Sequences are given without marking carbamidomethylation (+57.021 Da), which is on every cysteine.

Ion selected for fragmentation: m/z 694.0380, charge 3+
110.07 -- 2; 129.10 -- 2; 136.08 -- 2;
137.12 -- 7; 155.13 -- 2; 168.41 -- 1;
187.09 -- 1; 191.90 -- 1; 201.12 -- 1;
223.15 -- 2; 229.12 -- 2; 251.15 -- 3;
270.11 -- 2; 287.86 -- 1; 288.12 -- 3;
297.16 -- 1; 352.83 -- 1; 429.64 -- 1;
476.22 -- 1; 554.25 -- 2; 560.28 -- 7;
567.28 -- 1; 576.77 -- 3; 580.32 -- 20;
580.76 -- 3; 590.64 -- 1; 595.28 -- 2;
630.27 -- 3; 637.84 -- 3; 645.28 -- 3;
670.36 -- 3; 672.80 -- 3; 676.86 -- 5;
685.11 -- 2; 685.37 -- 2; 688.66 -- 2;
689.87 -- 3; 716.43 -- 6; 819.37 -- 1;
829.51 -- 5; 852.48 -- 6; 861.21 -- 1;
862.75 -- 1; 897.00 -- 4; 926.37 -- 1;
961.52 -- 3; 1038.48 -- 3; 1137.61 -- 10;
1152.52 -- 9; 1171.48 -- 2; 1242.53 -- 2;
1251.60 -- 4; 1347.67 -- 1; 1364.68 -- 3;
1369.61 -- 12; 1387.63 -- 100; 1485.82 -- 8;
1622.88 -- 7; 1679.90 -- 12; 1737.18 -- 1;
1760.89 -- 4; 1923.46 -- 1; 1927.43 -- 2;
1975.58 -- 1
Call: ASELGHSLNENVLK(+8)PAQEK(+8)
Confidence: 0.99
Competing matches: none close
Calculated monoisotopic mass: 2079.0931 Da; Precursor error: -0.5 ppm; Intensity explained: 35%; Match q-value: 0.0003; From protein: ADP-ribosylation factor GTPase-activating protein 1 (ARFGAP1, Q8N6T3); Protein positions: 240-258; Organism: Homo sapiens; Neutral mass: 2079.092 Da
Interpreted peaks: 155.13 y_1 | 580.32 y_5 | 716.43 y_6 | 829.51 y_7 | 1485.82 y_13 | 1622.88 y_14 | 1679.90 y_15 | 897.00 y_16^2 | 961.52 y_17^2 | 670.36 y_18^3 | 288.12 b_3 | 595.28 b_6 | 1038.48 b_10 | 1152.52 b_11 | 576.77 b_11^2 | 1251.60 b_12 | 1364.68 b_13 | 137.12 y_1-H2O | 270.11 b_3-H2O | 1347.67 b_13-NH3 | 567.28 a_6 | 297.16 internal PAQ | 110.07 imm(H)

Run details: The sample under study is from Homo sapiens. The study identifies proteins that interact with PD-1 in Jurkat T cells expressing Twin-Strep-tagged PD-1 after contact with SILAC heavy-labelled Raji B cells, expressing or lacking PD-L1, that present the superantigen SEE. Cells were analysed before stimulation and after 2 min of stimulation, in three independent replicates. Jurkat-PD-1-OST cells mixed with SILAC heavy (Lys8/Arg10) Raji cells plus SEE, lysed in n-dodecyl-β-maltoside, Strep-Tactin affinity purification, trypsin digestion; Orbitrap Fusion Lumos HCD data-dependent acquisition. Experimental condition: strain: Jurkat T cells with heavy-labelled Raji B cells; material: PD-1-OST affinity-purified complexes from cell lysate; extract: Strep-Tactin affinity purification. Digestion: trypsin. Run on Orbitrap Fusion Lumos. Charge deconvolution was applied to those fragments whose charge was readable.